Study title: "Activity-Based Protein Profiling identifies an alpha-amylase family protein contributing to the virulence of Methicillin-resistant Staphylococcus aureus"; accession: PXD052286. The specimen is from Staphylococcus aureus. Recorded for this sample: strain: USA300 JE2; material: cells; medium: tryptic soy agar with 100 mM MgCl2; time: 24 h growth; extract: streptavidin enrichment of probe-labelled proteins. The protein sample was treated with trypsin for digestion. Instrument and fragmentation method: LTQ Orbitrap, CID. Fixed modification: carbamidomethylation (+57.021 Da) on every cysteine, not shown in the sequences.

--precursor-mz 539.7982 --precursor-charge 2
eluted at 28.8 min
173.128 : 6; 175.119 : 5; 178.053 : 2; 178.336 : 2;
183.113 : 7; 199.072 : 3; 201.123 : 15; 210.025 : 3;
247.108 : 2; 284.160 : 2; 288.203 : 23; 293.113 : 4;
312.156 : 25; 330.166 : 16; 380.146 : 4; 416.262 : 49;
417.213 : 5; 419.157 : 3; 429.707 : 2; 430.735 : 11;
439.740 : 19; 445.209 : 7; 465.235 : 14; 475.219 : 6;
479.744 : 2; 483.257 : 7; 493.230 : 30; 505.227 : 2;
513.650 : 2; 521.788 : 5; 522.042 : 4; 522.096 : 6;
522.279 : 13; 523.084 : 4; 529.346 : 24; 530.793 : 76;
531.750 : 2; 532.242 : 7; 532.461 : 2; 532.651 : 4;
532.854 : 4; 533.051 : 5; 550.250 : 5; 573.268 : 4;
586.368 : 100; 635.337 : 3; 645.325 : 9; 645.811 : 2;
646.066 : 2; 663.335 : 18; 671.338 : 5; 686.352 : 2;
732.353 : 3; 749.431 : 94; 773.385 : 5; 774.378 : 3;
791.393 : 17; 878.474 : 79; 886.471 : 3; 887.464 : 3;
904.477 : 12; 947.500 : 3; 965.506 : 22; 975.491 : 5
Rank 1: LSEYGLQLR - almost certain, 99%
Modified residues: none
Chemical formula: C48H79N13O15
Monoisotopic mass: 1077.5819 Da
Precursor error: -0.0 ppm
Explained intensity: 86%
Backbone bonds with an ion: 8 of 8
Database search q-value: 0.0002
Species: Staphylococcus aureus
Order taken from the database: none
Ions assigned:
* 175.119 = y_1
* 288.203 = y_2
* 416.262 = y_3
* 529.346 = y_4
* 586.368 = y_5
* 749.431 = y_6
* 878.474 = y_7
* 439.740 = y_7 2+
* 965.506 = y_8
* 483.257 = y_8 2+
* 201.123 = b_2
* 330.166 = b_3
* 493.230 = b_4
* 550.250 = b_5
* 663.335 = b_6
* 791.393 = b_7
* 904.477 = b_8
* 430.735 = y_7-H2O 2+
* 947.500 = y_8-H2O
* 183.113 = b_2-H2O
* 312.156 = b_3-H2O
* 475.219 = b_4-H2O
* 532.242 = b_5-H2O
* 645.325 = b_6-H2O
* 773.385 = b_7-H2O
* 886.471 = b_8-H2O
* 173.128 = a_2
* 465.235 = a_4
* 635.337 = a_6
* 530.793 = prec-H2O 2+
* 293.113 = int EY
* 380.146 = int SEY